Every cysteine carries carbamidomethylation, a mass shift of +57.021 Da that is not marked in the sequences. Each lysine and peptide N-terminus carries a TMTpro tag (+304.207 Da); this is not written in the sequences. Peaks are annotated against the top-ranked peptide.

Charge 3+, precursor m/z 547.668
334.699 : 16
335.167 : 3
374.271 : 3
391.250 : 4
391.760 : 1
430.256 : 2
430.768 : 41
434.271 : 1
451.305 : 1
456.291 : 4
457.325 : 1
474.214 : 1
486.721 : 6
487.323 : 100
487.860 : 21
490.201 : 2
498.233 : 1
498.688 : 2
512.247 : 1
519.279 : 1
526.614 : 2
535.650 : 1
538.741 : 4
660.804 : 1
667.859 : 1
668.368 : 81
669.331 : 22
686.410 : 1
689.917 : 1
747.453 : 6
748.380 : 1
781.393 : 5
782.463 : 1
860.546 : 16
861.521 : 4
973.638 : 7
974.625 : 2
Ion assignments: 334.70 [y(6)++]; 456.29 [y(4)]; 487.32 [b(2)-H2O]; 668.37 [y(6)]; 747.45 [b(4)]; 860.55 [b(5)]; 973.64 [b(6)]; 974.63 [b(6) isotope]
Proposed peptide: SLELLIPDPALR, 0.90
Modifications: only the fixed ones
Chemical formula: C69[13C]7H130N16[15N]2O21
Calculated monoisotopic mass: 1639.9833 Da
Bond coverage: 4 of 11
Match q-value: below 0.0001
Protein match: DNA 3'-5' helicase (KY5_6030c, A0A291QHL9)
Location: 328-339
Measured neutral mass: 1639.982 Da
Order not fixed by the main ion series: S1-L4, P7-D8, P9-R12

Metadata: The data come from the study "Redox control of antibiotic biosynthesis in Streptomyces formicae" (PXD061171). Sample species: Streptomyces formicae. Sample details: material: whole-cell biomass; medium: SFM agar; time: 5 days growth. For digestion, trypsin was used. Which instrument and fragmentation? Orbitrap Eclipse and CID.